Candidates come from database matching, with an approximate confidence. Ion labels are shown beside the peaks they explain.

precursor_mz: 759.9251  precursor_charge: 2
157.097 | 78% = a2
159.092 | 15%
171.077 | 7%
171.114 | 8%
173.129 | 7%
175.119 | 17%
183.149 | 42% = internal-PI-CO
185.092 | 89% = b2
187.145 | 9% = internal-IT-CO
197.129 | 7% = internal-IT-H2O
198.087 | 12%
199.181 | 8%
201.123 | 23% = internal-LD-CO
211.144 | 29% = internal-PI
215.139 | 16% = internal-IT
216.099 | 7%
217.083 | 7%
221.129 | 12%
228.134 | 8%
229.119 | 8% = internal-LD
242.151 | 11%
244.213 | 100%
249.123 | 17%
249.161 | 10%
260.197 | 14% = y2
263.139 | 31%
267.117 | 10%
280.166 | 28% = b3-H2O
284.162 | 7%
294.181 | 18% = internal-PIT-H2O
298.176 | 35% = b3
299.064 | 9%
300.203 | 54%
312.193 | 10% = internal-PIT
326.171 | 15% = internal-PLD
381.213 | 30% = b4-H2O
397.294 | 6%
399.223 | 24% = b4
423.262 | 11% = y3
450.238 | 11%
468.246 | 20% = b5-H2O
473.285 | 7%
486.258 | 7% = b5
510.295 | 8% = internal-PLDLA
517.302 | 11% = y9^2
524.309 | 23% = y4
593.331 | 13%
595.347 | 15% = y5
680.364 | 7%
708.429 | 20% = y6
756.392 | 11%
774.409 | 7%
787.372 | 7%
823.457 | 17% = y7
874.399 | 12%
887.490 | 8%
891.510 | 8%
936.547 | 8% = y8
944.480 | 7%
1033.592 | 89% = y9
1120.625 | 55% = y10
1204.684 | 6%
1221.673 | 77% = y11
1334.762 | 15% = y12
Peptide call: SPITSPLDLATYLK
Assignment confidence: 0.99
Calculated mass: 1517.8341 Da
Precursor error: +1.0 ppm
Intensity explained: 65%
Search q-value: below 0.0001
Observed mass: 1517.836 Da
Order not shown by the fragments: S1-P2, L13-K14

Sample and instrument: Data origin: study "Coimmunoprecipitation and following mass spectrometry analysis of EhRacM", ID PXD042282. The sample material stems from Entamoeba histolytica HM-1:IMSS. Sample details: strain: HM-1:IMSS; material: trophozoites; genotype: empty vector (pEhEx-HA mock); treatment: DSP crosslinking; medium: BIS medium; extract: anti-HA co-immunoprecipitation eluate. The digesting enzyme was trypsin. Spectra were acquired on Orbitrap Fusion Lumos.